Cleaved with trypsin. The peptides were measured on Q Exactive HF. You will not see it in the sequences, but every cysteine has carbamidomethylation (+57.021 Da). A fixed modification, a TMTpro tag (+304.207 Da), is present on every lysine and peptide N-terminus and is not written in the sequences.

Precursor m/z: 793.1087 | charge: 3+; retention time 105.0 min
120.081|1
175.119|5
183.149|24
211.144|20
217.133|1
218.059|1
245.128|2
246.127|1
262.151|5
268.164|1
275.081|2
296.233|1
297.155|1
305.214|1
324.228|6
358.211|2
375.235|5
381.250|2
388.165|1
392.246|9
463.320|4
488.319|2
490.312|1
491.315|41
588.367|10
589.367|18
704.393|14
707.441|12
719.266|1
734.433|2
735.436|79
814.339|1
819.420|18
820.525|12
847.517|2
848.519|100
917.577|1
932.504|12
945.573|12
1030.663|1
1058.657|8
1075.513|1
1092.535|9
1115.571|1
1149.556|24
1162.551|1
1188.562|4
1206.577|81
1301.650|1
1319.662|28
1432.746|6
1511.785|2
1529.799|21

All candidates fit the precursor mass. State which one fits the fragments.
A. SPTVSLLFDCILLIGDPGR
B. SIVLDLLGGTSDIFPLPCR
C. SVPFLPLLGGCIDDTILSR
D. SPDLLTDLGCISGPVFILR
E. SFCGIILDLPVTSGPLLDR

SVPFLPLLGGCIDDTILSR, labeled C.

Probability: 0.99
Ions assigned: 120.08 [imm F]; 175.12 [y1]; 183.15 [int(LP-CO)]; 211.14 [int(LP)]; 217.13 [int(PF-CO)]; 218.06 [int(GC)]; 245.13 [int(PF)]; 262.15 [y2]; 275.08 [int(GGC)]; 305.21 [whole tag]; 324.23 [int(LPL)]; 358.21 [y3-NH3]; 375.24 [y3]; 381.25 [int(PLLG)]; 388.17 [int(LGGC)]; 392.25 [b1]; 463.32 [a2]; 488.32 [y4]; 491.32 [b2]; 588.37 [b3]; 589.37 [y5]; 704.39 [y6]; 707.44 [a4]; 735.44 [b4]; 819.42 [y7]; 820.53 [a5]; 848.52 [b5]; 917.58 [a6]; 932.50 [y8]; 945.57 [b6]; 1030.66 [a7]; 1058.66 [b7]; 1075.51 [y9-NH3]; 1092.54 [y9]; 1149.56 [y10]; 1188.56 [y11-H2O]; 1206.58 [y11]; 1301.65 [y12-H2O]; 1319.66 [y12]; 1432.75 [y13]; 1511.79 [y14-H2O]; 1529.80 [y14]